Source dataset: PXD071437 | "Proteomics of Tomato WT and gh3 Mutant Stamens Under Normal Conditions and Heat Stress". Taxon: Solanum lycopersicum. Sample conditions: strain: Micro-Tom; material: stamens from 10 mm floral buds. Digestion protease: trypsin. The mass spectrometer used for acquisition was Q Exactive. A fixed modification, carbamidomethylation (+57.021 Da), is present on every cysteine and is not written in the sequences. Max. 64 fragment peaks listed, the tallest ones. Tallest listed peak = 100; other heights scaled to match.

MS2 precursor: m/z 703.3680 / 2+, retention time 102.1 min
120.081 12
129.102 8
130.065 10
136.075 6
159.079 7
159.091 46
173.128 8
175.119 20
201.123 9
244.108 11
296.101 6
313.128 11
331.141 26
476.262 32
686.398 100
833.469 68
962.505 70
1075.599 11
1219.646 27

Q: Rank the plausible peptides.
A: WGSIEFPLPFGR
How sure: very strong

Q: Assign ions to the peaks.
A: 686.398 = y6 | 962.505 = y8 | 833.469 = y7 | 159.091 = imm(W) | 476.262 = y4 | 1219.646 = y11 | 331.141 = b3 | 175.119 = y1 | 120.081 = imm(F) | 244.108 = b2 | 313.128 = b3-H2O | 1075.599 = y9 | 201.123 = int(SI) | 173.128 = int(SI-CO)

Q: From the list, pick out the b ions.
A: b2 and b3.